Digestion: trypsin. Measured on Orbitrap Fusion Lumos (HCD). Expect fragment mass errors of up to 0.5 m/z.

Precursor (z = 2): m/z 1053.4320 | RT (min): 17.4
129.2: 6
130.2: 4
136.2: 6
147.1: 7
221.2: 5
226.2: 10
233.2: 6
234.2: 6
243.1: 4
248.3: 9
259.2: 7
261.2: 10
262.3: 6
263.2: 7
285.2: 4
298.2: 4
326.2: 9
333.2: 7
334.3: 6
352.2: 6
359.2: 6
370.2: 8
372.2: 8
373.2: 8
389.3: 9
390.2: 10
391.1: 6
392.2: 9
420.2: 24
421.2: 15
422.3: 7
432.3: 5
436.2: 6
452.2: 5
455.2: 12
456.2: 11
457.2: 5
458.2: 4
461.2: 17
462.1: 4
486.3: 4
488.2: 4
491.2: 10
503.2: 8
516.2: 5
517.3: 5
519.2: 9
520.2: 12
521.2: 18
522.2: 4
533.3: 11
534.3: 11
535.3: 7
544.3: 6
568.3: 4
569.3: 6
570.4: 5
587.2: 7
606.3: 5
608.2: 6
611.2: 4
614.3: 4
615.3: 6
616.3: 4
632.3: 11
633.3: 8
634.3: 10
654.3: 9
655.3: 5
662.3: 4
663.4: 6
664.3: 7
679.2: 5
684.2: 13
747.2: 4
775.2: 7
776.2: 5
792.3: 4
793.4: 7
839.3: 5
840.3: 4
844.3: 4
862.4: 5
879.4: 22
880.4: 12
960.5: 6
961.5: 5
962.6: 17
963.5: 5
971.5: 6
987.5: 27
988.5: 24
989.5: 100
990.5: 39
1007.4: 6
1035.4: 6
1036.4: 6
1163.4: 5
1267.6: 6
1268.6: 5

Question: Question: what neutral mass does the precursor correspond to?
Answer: 2104.849 Da, obtained as 2 × (m/z − 1.00728).

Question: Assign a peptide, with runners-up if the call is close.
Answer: {"YC[Carbamidomethyl]HM[Oxidation]AC[Carbamidomethyl]PYGAPQYNETK": "secure, 99%"}

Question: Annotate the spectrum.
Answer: {"129.2": "y1-H2O+", "147.1": "y1+", "248.3": "y2+", "359.2": "y3-H2O+", "461.2": "b3+", "462.1": "b3+ 13C", "491.2": "y4+", "608.2": "b4+", "634.3": "y11++", "654.3": "y5+", "655.3": "y5+ 13C", "679.2": "b5+", "839.3": "b6+", "862.4": "y7-NH3+", "879.4": "y7+", "880.4": "y7+ 13C", "989.5": "y9-H2O+", "990.5": "y9-H2O+ 13C", "1007.4": "y9+", "1267.6": "y11+", "1268.6": "y11+ 13C"}

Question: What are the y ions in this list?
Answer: y1, y2, y4, y5, y7, y9 and y11.

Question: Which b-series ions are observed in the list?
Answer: b3, b4, b5 and b6.